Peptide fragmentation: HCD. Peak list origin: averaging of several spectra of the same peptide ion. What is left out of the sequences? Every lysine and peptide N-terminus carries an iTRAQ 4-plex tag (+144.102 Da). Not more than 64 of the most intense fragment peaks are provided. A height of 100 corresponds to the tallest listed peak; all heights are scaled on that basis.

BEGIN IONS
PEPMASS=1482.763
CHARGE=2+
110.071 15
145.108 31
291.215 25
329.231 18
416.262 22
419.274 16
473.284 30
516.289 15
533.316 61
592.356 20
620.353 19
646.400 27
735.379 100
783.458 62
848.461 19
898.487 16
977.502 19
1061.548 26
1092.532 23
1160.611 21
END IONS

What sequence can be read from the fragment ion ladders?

Neutral mass 2963.511 Da (precursor m/z 1482.763, 2+).

The y series goes from the C-terminus, and its starting value is water plus a proton (19.018):
y1 291.215: +272.197 = K(+144.10)
y2 419.274: +128.059 = Q
y3 533.316: +114.042 = N
y4 646.400: +113.084 = L/I
y5 783.458: +137.058 = H
y6 898.487: +115.029 = D
y7 1061.548: +163.061 = Y
y8 1160.611: +99.063 = V
From the last y ion to the intact peptide (MH+): 1803.91 = a stretch that the mass alone does not identify

b series, read from the N-terminus, starting from a proton (1.007):
b2 329.231: +328.224 = maybe A + L/I, after taking off the terminal +144.10; order not shown
b3 416.262: +87.031 = S
b4 473.284: +57.022 = G
b5 620.353: +147.069 = F
b6 735.379: +115.026 = D
b7 848.461: +113.082 = L/I
b8 977.502: +129.041 = E
b9 1092.532: +115.030 = D

Joining the ladders at b 1092.532 and y 1160.611: 712.38 = a stretch that the mass alone does not identify

The steps fix [328.224 Da]SGFDLED[712.38 Da]VYDHLNQK, where a mass stands for residues that they leave open. Read L as L or I.

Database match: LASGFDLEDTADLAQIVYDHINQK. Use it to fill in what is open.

Gap 328.224 -> [+144.1021]-LA (328.223)
Gap 712.38 -> TADLAQI (712.376)
Calculated mass 2963.512 Da; observed 2963.511 Da.

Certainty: 99%
Ions assigned: immonium H at 110.071 | intact tag at 145.108 | y(1) at 291.215 | b(2) at 329.231 | b(3) at 416.262 | y(2) at 419.274 | b(4) at 473.284 | y(3)-NH3 at 516.289 | y(3) at 533.316 | a(5) at 592.356 | b(5) at 620.353 | y(4) at 646.400 | b(6) at 735.379 | y(5) at 783.458 | b(7) at 848.461 | y(6) at 898.487 | b(8) at 977.502 | y(7) at 1061.548 | b(9) at 1092.532 | y(8) at 1160.611